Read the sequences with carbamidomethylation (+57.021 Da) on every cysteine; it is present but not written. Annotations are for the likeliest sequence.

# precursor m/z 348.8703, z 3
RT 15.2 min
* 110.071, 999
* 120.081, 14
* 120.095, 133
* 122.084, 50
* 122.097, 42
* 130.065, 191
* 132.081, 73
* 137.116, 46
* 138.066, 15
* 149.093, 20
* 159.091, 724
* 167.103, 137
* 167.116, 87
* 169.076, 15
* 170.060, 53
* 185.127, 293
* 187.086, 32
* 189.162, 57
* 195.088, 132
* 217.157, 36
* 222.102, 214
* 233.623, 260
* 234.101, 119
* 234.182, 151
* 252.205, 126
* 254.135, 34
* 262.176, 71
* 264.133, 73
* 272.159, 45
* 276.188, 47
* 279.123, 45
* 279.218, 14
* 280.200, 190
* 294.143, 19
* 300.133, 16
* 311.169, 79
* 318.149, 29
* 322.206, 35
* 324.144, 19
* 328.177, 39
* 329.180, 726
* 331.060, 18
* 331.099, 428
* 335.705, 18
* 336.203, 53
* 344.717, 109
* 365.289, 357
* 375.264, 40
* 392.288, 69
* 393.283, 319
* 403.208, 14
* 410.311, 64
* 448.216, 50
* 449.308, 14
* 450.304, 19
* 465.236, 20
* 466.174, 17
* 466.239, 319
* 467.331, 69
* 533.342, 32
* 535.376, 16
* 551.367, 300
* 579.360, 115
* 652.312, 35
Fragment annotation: 185.127 (y1) | 272.159 (y2) | 329.180 (y3) | 466.239 (y4) | 233.623 (y4(2+)) | 652.312 (y5) | 280.200 (b2) | 393.283 (b3) | 579.360 (b4) | 167.116 (y1-H2O) | 311.169 (y3-H2O) | 318.149 (y5-NH3(2+)) | 252.205 (a2) | 365.289 (a3) | 551.367 (a4) | 195.088 (int. HG) | 324.144 (int. WH) | 110.071 (immonium H) | 159.091 (immonium W)
Peptide call: R(+10)LLWHGSR(+10)
Match confidence: secure
Other possibilities: none close
Modified residues: a heavy SILAC label on R1 and a heavy SILAC label on R8
Molecular formula: C34[13C]12H73N9[15N]8O10
Calculated monoisotopic mass: 1043.5892 Da
Explained intensity: 64%
Bond coverage: 6 of 7
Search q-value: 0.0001
From protein: Poly [ADP-ribose] polymerase 1 (PARP1, P09874)
Protein positions: 858-865
Organism: Homo sapiens
Precursor neutral mass: 1043.589 Da

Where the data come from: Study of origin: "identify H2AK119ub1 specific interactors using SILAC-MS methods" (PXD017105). Organism(s): Homo sapiens. Proteins were digested with trypsin. Run on Q Exactive, fragmented with HCD.